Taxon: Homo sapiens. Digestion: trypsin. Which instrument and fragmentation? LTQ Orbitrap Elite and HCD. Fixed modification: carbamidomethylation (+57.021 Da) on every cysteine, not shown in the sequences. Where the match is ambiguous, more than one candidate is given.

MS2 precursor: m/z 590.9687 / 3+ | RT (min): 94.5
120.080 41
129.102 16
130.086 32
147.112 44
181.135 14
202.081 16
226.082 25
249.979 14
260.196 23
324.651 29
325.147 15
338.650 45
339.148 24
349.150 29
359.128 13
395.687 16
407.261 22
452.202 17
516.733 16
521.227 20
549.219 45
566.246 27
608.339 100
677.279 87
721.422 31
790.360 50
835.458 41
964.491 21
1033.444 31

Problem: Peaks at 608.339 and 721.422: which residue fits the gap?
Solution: Spacing 113.083 -> leucine or isoleucine (L/I), residue mass 113.084.

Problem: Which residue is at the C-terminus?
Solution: Lysine (K)

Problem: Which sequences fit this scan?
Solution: QNWHQLENLSNFIK
Estimated probability: 99%
Could also be: none close

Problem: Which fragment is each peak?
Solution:
608.339 y5
677.279 b5-NH3
790.360 b6-NH3
338.650 b5-H2O++
549.219 b4-NH3
147.112 y1
120.080 imm F
835.458 y7
130.086 y1-NH3
721.422 y6
1033.444 b8-NH3
349.150 internal SNF
566.246 b4
226.082 b2-NH3
260.196 y2
407.261 y3
452.202 internal WHQ
516.733 b8-H2O++
129.102 y1-H2O
202.081 internal SN
395.687 b6-NH3++

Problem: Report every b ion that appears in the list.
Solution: b4.

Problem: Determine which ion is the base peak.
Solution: The identity of the m/z 608.339 peak is y5: the last 5 residues (SNFIK), charge 1+.

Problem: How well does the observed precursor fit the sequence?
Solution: The m/z should be 590.9689 in theory, so the error is -0.4 ppm.

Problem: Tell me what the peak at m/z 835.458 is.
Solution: The peak at m/z 835.458 is the ion y7, which here means the last 7 residues (NLSNFIK), charge 1+.